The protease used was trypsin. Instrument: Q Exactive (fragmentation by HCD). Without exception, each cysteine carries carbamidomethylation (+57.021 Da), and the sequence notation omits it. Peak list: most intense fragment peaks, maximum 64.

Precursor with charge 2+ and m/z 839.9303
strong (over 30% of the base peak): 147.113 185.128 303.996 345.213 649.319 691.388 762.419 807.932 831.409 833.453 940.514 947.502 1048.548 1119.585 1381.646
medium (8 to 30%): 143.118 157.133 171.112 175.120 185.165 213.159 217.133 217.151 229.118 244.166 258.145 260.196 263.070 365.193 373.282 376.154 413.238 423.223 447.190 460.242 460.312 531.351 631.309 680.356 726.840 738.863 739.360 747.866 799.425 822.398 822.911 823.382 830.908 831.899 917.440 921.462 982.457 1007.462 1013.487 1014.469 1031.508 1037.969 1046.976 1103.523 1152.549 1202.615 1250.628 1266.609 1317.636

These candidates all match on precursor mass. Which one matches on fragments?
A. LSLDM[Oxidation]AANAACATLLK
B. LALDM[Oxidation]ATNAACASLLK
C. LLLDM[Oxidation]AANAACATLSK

B - LALDM[Oxidation]ATNAACASLLK. The number of matched b and y ions is 4 for A, 18 for B and 2 for C.

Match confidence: 99%
Assigned peaks: 147.113 [y1] | 260.196 [y2] | 373.282 [y3] | 460.312 [y4] | 531.351 [y5] | 691.388 [y6] | 762.419 [y7] | 833.453 [y8] | 947.502 [y9] | 1048.548 [y10] | 1119.585 [y11] | 1266.609 [y12] | 1381.646 [y13] | 747.866 [y14(2+)] | 185.128 [b2] | 413.238 [b4] | 631.309 [b6] | 917.440 [b9] | 1031.508 [y10-NH3] | 1202.615 [y12-CH4SO] | 738.863 [y14-H2O(2+)] | 739.360 [y14-NH3(2+)] | 157.133 [a2] | 807.932 [parent-CH4SO(2+)] | 831.409 [parent-NH3(2+)] | 229.118 [internal LD] | 263.070 [internal DM[Oxidation]] | 376.154 [internal LDM[Oxidation]] | 447.190 [internal ALDM[Oxidation]]